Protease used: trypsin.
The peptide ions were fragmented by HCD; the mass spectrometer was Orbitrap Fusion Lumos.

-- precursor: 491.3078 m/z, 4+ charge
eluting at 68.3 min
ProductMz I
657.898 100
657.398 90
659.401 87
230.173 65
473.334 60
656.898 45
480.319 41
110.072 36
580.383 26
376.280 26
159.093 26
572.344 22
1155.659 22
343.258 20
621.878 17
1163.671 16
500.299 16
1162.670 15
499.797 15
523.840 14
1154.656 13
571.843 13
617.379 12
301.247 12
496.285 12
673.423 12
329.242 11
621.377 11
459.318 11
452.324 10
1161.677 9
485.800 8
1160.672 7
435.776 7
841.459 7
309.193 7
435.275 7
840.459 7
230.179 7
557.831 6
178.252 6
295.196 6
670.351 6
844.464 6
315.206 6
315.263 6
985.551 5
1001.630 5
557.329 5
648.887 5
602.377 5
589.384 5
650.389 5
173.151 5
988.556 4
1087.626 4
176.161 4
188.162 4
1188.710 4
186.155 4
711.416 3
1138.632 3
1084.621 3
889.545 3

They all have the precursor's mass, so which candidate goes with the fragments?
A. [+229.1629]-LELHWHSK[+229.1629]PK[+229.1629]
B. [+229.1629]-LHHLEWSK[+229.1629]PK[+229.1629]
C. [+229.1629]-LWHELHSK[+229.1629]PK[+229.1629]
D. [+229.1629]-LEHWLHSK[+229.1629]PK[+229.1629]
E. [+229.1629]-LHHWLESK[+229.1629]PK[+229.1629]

Choice E ([+229.1629]-LHHWLESK[+229.1629]PK[+229.1629]). Counting the matched b and y ions gives 4 for A, 8 for B, 4 for C, 4 for D and 10 for E.

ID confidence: 99%
Annotation: 376.280 y1+, 473.334 y2+, 459.318 y4++, 523.840 y5++, 580.383 y6++, 673.423 y7++, 343.258 b1+, 480.319 b2+, 617.379 b3+, 309.193 b3++, 315.263 a1+, 452.324 a2+, 589.384 a3+, 110.072 imm H, 159.093 imm W, 230.173 cleaved tag